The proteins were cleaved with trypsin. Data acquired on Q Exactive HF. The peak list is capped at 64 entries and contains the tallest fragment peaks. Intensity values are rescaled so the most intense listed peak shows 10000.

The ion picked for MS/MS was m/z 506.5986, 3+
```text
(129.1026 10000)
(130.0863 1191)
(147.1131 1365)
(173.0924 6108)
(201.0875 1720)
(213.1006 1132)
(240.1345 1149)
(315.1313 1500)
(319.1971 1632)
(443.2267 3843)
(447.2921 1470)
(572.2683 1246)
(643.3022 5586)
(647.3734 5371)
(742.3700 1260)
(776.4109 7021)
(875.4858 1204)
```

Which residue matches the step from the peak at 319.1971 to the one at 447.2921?
The peaks are 128.0950 apart, matching lysine (K) with residue mass 128.0950.

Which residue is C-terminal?
Lysine (K)

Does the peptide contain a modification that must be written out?
No, there is none to report.

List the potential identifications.
AEKNEAVEAEKATK
Conf.: high

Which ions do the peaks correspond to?
147.1131 y1, 319.1971 y3, 447.2921 y4, 647.3734 y6, 776.4109 y7, 875.4858 y8, 201.0875 b2, 443.2267 b4, 572.2683 b5, 643.3022 b6, 742.3700 b7, 129.1026 y1-H2O, 130.0863 y1-NH3, 173.0924 a2, 315.1313 int. NEA

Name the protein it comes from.
50S ribosomal protein L15 (rplO, A0ACD4B4E9, Microbacterium maritypicum), residues 2 to 15.

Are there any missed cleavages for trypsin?
The enzyme failed to cut after K3 and K11, giving a count of 2.

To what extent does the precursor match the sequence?
By calculation the m/z is 506.5984, which means an error of +0.4 ppm.